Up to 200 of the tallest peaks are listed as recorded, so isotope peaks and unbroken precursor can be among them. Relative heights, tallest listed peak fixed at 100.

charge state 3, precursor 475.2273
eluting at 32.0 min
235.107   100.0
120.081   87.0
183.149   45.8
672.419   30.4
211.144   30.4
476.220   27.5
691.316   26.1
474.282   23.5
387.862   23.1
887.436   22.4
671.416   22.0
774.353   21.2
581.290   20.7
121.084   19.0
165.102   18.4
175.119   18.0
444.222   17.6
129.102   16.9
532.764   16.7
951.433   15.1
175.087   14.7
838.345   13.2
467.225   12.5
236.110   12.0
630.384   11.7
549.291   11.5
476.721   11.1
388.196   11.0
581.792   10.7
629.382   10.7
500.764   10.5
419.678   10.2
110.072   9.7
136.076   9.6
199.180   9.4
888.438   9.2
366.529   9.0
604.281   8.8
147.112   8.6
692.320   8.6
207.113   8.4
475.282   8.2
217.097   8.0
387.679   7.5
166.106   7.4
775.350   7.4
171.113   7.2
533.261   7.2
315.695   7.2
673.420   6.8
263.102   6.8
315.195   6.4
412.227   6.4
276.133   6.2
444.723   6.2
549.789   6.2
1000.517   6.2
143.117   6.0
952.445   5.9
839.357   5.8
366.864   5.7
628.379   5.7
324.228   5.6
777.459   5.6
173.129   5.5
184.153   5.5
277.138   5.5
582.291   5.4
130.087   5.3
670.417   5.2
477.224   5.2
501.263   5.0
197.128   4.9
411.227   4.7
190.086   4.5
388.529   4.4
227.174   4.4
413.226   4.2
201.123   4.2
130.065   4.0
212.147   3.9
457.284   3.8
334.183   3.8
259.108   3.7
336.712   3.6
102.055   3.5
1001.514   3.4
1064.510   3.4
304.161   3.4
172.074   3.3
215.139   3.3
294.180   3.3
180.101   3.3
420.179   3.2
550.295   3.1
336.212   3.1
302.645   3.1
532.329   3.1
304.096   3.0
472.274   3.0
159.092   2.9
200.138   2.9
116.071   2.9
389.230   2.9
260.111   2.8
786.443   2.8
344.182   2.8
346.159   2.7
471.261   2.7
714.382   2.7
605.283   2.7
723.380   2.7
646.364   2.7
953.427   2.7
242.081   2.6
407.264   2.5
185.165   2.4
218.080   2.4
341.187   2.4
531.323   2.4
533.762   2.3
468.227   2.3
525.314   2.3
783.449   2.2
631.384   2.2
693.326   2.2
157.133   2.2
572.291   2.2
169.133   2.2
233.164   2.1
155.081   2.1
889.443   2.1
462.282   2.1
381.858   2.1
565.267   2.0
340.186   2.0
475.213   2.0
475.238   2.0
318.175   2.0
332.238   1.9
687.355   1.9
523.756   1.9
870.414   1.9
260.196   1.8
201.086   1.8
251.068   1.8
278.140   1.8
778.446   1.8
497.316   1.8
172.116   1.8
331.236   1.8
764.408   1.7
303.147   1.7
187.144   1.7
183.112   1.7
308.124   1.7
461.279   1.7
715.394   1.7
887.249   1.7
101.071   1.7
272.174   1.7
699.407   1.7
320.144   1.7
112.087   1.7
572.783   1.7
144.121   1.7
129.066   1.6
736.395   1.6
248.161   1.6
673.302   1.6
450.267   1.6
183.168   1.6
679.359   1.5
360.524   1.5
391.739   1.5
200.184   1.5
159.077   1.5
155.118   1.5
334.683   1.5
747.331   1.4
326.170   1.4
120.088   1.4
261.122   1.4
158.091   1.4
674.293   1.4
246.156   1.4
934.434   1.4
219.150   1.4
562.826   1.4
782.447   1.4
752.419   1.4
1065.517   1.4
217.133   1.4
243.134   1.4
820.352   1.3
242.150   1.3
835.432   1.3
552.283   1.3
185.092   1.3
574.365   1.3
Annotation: 175.119: y1 +R, 304.161: y2 +E, 467.225: y3 +Y, 604.281: y4 +H, 302.645: y4^2+, 691.316: y5 +S, 346.159: y5^2+, 838.345: y6 +M(ox), 419.678: y6^2+, 951.433: y7 +L, 1064.510: y8 +L, 532.764: y8^2+, 581.290: y9^2+ +P, 387.862: y9^3+, 263.102: b2 +DF, 158.091: y1-NH3, 673.302: y5-H2O, 674.293: y5-NH3, 774.353: y6-CH4SO, 387.679: y6-CH4SO^2+, 887.436: y7-CH4SO, 1000.517: y8-CH4SO, 500.764: y8-CH4SO^2+, 523.756: y8-H2O^2+, 549.291: y9-CH4SO^2+, 572.291: y9-H2O^2+, 572.783: y9-NH3^2+, 235.107: a2, 324.228: int. PLL, 471.261: int. PLLM(ox), 102.055: imm(E), 110.072: imm(H), 112.087: imm(R-NH3), 120.081: imm(F), 136.076: imm(Y), 121.084: imm(F) 13C, 236.110: a2 13C, 303.147: y4^2+ 13C, 388.196: y9^3+ 13C, 388.529: y9^3+ 13C2, 420.179: y6^2+ 13C, 468.227: y3 13C, 501.263: y8-CH4SO^2+ 13C, 533.261: y8^2+ 13C, 533.762: y8^2+ 13C2, 549.789: y9-CH4SO^2+ 13C, 550.295: y9-CH4SO^2+ 13C2, 581.792: y9^2+ 13C, 582.291: y9^2+ 13C2, 605.283: y4 13C, 692.320: y5 13C, 693.326: y5 13C2, 775.350: y6-CH4SO 13C, 888.438: y7-CH4SO 13C, 889.443: y7-CH4SO 13C2, 1001.514: y8-CH4SO 13C, 1065.517: y8 13C
Putative peptide: DFPLLM(ox)SHYER (99%)
PTMs: oxidation on M6 | Chemical formula: C64H94N16O19S | Calculated mass: 1422.6602 Da | Explained intensity: 48% | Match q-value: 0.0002 | Neutral mass: 1422.660 Da | Order not fixed by the main ion series: D1-F2

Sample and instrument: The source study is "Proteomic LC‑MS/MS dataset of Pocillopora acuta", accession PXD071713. In terms of species, the sample is from Pocillopora acuta. Pools of 10 larvae extracted with TFA and neutralised with Tris, reduced (TCEP), alkylated (chloroacetamide), trypsin-digested and C18-desalted. NanoLC on CSH C18 with a 45 min gradient, Q Exactive HF, positive ESI, Top20 DDA. Sample details: material: whole larvae (pool of 10); time: stage 4 settler. Digestion of the proteins employed trypsin. How were the spectra acquired? On Q Exactive HF, using HCD.